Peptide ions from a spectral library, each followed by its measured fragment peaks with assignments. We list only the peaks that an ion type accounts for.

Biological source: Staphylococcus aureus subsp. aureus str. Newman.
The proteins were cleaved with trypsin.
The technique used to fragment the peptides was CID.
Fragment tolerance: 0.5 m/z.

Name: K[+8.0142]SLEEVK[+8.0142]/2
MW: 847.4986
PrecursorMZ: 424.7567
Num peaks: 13
137.1 10 y1-18
155.1 3 y1
236.2 3 y2-18
254.2 19 y2
415.7 100 precursor-18^2
448.3 2 b4-18
567.4 4 a5
577.3 11 b5-18
595.4 19 b5
625.4 7 y5
676.4 2 b6-18
712.5 38 y6
713.5 2 y6 13C
Certainty: high

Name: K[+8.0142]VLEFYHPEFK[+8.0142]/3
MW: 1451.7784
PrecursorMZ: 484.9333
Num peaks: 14
218.2 5 b2-18
302.2 24 y2
333.3 6 y5^2
463.2 22 b7^2
528.4 40 y4
553.0 13 y8^2
567.3 25 b9-18^2
576.3 48 b9^2
609.3 91 y9^2
649.9 24 b10^2 or y10-18^2
658.9 100 y10^2
665.4 11 y5
788.5 10 b6
925.7 6 b7
Certainty: high

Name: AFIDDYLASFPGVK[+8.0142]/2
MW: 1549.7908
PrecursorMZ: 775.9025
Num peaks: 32
408.3 51 y4
555.4 68 y5
556.3 16 y5 13C
562.2 9 b5
642.4 97 y6
643.4 19 y6 13C
707.4 8 b6-18
713.4 100 y7
714.6 22 y7 13C
725.4 31 b6
726.4 11 b6 13C
767.2 7 precursor-18^2
810.6 7 a7
826.6 54 y8
827.6 16 y8 13C
838.5 37 b7
839.5 22 b7 13C
909.5 43 b8
910.5 24 b8 13C
978.6 22 b9-18
989.7 23 y9
990.7 11 y9 13C
996.6 30 b9
1104.6 18 y10
1125.6 26 b10-18
1126.6 12 b10-18 13C
1143.7 10 b10
1219.7 29 y11
1220.7 19 y11 13C
1332.7 12 y12
1333.9 9 y12 13C
1396.8 9 b13
Certainty: high

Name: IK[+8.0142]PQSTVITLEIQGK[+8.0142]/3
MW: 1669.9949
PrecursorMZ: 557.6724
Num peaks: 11
398.8 39 y7^2
453.3 33 y4
455.4 31 y8^2
545.4 85 b10^2 or b5-17
582.4 100 y5
695.5 75 y6
711.5 47 y13^2
762.5 49 b7
796.5 82 y7
875.7 46 b8
876.6 32 b8 13C
Certainty: high

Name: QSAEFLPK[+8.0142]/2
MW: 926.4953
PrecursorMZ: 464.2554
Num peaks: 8
252.2 7 y2
365.3 9 y3
399.1 5 b4-17
455.3 100 precursor-18^2
512.4 6 y4
546.2 9 b5-17
641.3 3 y5
659.4 7 b6-17
Certainty: high